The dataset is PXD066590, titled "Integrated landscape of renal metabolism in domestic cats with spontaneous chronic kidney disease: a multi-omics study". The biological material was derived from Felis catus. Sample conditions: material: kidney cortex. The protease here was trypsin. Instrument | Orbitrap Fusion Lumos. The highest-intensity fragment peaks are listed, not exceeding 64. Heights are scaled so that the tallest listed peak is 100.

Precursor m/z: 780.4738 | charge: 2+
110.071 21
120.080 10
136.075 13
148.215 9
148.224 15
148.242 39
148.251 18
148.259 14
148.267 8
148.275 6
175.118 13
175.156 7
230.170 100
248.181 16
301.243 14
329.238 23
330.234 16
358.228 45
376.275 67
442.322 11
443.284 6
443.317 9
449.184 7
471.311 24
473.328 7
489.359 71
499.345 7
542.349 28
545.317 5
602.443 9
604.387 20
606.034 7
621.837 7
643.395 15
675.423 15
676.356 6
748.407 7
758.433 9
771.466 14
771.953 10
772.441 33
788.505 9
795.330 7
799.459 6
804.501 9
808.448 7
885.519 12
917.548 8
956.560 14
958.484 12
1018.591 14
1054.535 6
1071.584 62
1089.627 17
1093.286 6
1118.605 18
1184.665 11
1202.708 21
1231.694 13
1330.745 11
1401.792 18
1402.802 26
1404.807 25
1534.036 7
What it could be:
  [TMT6plex]-QLATEIADIK[TMT6plex] 0.99
Formula: C64[13C]8H124N14[15N]2O21
Theoretical neutral mass: 1558.9336 Da
Mass error: -0.4 ppm
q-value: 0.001
Protein: Early endosome antigen 1 (EEA1, A0ABI7XHW7)
Position in protein: 166-175
Precursor neutral mass: 1558.933 Da
Cleavage: one end was not made by the enzyme
Order not shown by the fragments: none
What each peak is: 376.275 -> y1 | 489.359 -> y2 | 604.387 -> y3 | 675.423 -> y4 | 788.505 -> y5 | 917.548 -> y6 | 1018.591 -> y7 | 1089.627 -> y8 | 545.317 -> y8 2+ | 1202.708 -> y9 | 358.228 -> b1 | 471.311 -> b2 | 542.349 -> b3 | 643.395 -> b4 | 772.441 -> b5 | 885.519 -> b6 | 956.560 -> b7 | 1071.584 -> b8 | 1184.665 -> b9 | 330.234 -> a1 | 443.317 -> a2 | 771.466 -> precursor-H2O 2+ | 771.953 -> precursor-NH3 2+ | 230.170 -> intact tag